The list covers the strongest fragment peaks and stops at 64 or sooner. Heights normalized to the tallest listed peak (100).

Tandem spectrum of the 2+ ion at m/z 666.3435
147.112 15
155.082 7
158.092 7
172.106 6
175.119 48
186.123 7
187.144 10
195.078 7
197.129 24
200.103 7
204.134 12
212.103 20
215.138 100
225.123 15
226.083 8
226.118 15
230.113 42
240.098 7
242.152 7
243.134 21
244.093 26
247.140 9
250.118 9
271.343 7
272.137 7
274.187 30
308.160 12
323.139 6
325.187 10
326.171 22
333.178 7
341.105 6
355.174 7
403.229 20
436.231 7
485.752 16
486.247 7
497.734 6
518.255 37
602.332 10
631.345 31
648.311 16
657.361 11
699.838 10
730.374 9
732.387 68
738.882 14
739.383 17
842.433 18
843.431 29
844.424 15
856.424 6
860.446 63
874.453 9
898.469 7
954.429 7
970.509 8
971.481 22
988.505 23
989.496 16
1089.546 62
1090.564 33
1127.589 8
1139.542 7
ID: EITQQTLDEVR [0.99]
Modifications: none
Formula: C55H94N16O22
Monoisotopic mass: 1330.6729 Da
Precursor mass error: -0.3 ppm
Matched intensity: 58%
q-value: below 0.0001
Protein: Tryptophan--tRNA ligase (trpS, Q1LRA0)
Protein positions: 322-332
Peak identities:
m/z 215.14: a2
m/z 732.39: y6
m/z 860.45: y7
m/z 1089.55: y9
m/z 175.12: y1
m/z 230.11: internal-TQ
m/z 518.26: y4
m/z 631.35: y5
m/z 274.19: y2
m/z 988.51: y8
m/z 971.48: y8-NH3
m/z 326.17: b3-H2O
m/z 243.13: b2
m/z 212.10: internal-TQ-H2O
m/z 403.23: y3
m/z 842.43: y7-H2O
m/z 485.75: y8-H2O++
m/z 225.12: b2-H2O
m/z 158.09: y1-NH3
m/z 486.25: y8-NH3++

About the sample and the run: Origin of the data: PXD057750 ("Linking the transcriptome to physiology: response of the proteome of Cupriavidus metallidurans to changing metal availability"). The sample comes from Cupriavidus metallidurans CH34. Experimental condition: medium: Tris-buffered mineral salt medium with sodium gluconate. The digestion used trypsin. Fragment spectra were generated by HCD and measured on Orbitrap Exploris 480.